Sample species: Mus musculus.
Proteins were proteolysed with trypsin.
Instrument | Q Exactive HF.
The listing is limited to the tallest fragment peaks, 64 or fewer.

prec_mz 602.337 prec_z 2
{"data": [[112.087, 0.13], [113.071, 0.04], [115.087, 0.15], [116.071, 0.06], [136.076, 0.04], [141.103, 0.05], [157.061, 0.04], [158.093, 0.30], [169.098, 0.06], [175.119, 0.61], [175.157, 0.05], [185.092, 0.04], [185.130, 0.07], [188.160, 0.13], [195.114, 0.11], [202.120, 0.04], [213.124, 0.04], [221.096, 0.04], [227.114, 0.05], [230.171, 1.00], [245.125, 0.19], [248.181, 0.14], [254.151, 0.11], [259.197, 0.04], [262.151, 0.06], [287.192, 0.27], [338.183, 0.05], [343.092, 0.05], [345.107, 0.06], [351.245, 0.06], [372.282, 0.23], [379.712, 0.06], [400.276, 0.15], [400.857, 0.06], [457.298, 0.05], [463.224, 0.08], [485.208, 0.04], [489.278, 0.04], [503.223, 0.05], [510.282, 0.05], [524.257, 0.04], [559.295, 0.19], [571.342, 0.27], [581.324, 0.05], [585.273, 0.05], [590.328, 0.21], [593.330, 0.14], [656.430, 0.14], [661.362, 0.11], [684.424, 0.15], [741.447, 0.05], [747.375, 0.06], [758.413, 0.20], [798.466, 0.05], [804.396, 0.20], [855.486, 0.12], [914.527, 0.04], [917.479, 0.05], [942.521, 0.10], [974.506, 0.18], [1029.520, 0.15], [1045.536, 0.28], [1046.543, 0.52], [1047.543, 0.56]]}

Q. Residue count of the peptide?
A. Its length is 12 residues.

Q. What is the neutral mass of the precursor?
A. Computed: 1202.659 Da. Method: (m/z − 1.00728) × 2.

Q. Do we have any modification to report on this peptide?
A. Yes. Modification(s): a TMT 6/10/11-plex tag on the N-terminus.

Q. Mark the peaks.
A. 175.119 y1 +R, 262.151 y2 +S, 463.224 y5 +GGS, 747.375 y9, 804.396 y10 +G, 917.479 y11 +I, 287.192 b1 +(+229.16)-G, 400.276 b2 +I, 457.298 b3 +G, 571.342 b5 +GG, 684.424 b6 +I, 741.447 b7 +G, 798.466 b8 +G, 855.486 b9 +G, 942.521 b10 +S, 158.093 y1-NH3, 245.125 y2-NH3, 503.223 y6-NH3, 259.197 a1, 372.282 a2, 656.430 a6, 914.527 a10, 593.330 p-H2O^2, 112.087 Imm-R-NH3, 230.171 cleaved tag

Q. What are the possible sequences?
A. (+229.16)-GIGGGIGGGSSR
ID confidence: 0.99

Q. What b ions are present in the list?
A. b1, b2, b3, b5, b6, b7, b8, b9 and b10.

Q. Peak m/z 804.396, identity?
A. It is y10 at m/z 804.396: the last 10 residues (GGGIGGGSSR), charge 1+.

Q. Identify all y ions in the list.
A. y1, y2, y5, y9, y10 and y11.